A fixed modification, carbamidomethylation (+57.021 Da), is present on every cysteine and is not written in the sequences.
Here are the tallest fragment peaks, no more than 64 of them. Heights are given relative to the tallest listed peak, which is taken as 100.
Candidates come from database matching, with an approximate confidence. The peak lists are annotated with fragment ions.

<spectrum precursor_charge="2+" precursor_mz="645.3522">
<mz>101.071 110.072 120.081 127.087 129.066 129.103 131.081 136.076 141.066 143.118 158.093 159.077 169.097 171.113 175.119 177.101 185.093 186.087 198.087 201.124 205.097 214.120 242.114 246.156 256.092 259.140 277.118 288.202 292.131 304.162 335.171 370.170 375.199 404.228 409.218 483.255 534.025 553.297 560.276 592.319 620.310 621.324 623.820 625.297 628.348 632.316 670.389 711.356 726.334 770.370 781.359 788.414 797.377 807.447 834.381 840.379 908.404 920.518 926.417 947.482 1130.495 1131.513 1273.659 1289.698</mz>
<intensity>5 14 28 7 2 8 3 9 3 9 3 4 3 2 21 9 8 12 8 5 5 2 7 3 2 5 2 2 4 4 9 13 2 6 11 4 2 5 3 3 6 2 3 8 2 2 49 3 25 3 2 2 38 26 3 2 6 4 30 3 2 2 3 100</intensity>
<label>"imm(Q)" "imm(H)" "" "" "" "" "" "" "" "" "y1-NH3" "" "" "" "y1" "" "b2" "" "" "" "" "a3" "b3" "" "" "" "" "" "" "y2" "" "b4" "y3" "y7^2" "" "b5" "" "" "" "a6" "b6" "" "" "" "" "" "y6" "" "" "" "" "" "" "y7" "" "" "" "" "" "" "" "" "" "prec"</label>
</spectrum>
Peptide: [Formyl]-GVGQIHPVVAER - highly likely, 90%
Mods: formylation on the N-terminus | Formula: C56H92N18O17 | Monoisotopic mass: 1288.6888 Da | Mass error: +0.8 ppm | Intensity explained: 47% | Bonds covered: 8 of 11 | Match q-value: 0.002 | Organism: Pseudomonas aeruginosa | Observed mass: 1288.690 Da

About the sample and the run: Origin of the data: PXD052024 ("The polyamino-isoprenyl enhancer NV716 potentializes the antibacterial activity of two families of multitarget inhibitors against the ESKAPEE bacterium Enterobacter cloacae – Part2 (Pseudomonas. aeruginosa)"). The sample comes from Pseudomonas aeruginosa BWHPSA046. The sample: strain: PAO1; material: total cell lysate; extract: streptavidin enrichment of desthiobiotin-clicked proteins. Protease: trypsin. What were the spectra measured on? Q Exactive Plus. Fragments with a clear isotope pattern were recalculated as singly charged ions.